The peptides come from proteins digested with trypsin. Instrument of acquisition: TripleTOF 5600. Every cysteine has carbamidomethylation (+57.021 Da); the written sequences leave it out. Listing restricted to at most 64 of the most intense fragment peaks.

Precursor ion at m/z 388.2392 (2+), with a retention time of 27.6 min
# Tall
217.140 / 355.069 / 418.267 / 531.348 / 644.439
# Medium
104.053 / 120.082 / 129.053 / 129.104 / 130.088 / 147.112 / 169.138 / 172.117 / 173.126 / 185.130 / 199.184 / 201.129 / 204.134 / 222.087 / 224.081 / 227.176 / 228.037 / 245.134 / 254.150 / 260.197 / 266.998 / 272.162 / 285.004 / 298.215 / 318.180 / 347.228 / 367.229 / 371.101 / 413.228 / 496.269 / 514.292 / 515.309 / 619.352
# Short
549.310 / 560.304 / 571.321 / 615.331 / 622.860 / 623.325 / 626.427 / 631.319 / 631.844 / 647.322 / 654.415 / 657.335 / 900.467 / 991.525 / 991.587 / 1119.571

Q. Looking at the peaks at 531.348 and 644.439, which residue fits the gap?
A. The match is leucine or isoleucine (L/I): gap 113.091, residue mass 113.084.

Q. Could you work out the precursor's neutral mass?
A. It is 774.464 Da, since (m/z − 1.00728) × 2 gives that value.

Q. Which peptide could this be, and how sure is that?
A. MLIASIK
Estimated probability: 0.99

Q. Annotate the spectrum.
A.
531.348: y5
644.439: y6
217.140: a2
418.267: y4
347.228: y3
104.053: M immonium
260.197: y2
130.088: y1-NH3
254.150: int(IAS-H2O)
272.162: int(IAS)
147.112: y1
245.134: b2
185.130: int(IA)
227.176: int(LI)
298.215: int(LIA)
626.427: y6-H2O

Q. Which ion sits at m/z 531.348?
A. That's y5 at m/z 531.348, in other words the last 5 residues (IASIK), charge 1+.

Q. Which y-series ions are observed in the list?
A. y1, y2, y3, y4, y5 and y6.